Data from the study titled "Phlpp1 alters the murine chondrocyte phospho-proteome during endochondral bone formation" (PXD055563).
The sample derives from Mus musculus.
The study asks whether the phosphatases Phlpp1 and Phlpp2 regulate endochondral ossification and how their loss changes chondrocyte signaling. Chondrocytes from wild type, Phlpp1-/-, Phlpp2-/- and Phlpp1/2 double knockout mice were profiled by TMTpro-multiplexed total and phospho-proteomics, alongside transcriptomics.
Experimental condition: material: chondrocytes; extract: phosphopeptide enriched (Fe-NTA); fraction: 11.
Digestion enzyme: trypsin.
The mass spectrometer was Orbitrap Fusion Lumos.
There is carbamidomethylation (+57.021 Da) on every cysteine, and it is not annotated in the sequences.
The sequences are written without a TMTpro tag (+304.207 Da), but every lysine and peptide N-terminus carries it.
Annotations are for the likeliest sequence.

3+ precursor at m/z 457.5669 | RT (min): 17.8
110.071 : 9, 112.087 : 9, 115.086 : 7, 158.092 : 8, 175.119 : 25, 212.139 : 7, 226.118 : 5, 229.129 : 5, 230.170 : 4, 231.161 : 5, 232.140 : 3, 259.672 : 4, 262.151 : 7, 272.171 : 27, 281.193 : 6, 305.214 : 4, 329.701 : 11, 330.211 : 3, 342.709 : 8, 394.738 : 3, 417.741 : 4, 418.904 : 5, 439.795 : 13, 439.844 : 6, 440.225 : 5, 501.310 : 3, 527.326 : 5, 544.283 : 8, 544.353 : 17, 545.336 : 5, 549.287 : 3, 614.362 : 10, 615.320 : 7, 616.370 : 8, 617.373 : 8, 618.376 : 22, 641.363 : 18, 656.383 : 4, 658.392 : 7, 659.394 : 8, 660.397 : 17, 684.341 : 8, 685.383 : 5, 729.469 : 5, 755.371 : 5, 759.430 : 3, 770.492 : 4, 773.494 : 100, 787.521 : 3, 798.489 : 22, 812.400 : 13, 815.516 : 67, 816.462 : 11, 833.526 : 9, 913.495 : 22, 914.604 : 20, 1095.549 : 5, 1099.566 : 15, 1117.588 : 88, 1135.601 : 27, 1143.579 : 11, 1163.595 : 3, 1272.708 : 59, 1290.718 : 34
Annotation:
ion	m/z
y1+ +R	175.119
y2+ +G	232.140
y4++ +PQ	229.129
y5+ +S	544.283
y6+ +A	615.320
b1++ +R	231.161
b2++ +G	259.672
y1-NH3+	158.092
y4-NH3+	440.225
y7-H3PO4+	684.341
y8-H3PO4+	755.371
y9-H3PO4+	812.400
b2-NH3+	501.310
b4-H3PO4+	658.392
b4-H3PO4++	329.701
b6-H3PO4+	816.462
R-NH3 immonium	112.087
whole tag	305.214
Peptide: RGAS(ph)ASPQGR - probable
Modifications: phosphorylation on S4
Calculated mass: 1369.6788 Da
Bond coverage: 7 of 9
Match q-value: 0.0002
Neutral mass: 1369.679 Da
Residues whose order the peaks leave open: A3-S4, P7-Q8